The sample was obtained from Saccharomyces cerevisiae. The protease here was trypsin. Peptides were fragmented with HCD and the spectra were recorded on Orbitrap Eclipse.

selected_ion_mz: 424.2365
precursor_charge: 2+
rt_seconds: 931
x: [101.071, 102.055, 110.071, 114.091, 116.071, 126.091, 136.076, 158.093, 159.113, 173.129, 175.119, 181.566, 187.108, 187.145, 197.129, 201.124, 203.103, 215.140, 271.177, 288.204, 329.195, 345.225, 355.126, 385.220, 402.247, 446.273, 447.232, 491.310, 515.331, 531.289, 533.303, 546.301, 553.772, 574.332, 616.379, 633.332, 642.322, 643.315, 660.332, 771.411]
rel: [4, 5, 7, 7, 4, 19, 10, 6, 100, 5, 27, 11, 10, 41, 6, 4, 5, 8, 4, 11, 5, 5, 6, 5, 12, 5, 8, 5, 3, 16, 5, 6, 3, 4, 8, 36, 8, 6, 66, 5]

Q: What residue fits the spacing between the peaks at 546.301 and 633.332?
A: Gap: 87.031 | Match: serine (S) | Residue mass: 87.032

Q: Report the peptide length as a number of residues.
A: Residue count: 8.

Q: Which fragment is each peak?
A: 175.119: y1; 447.232: y4; 546.301: y5; 633.332: y6; 215.140: b2; 158.093: y1-NH3; 197.129: b2-H2O; 187.145: a2

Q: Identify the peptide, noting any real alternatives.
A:
1) TLSVANSR | high, 99%

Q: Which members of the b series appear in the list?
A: b2.

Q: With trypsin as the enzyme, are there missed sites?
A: No missed cleavages.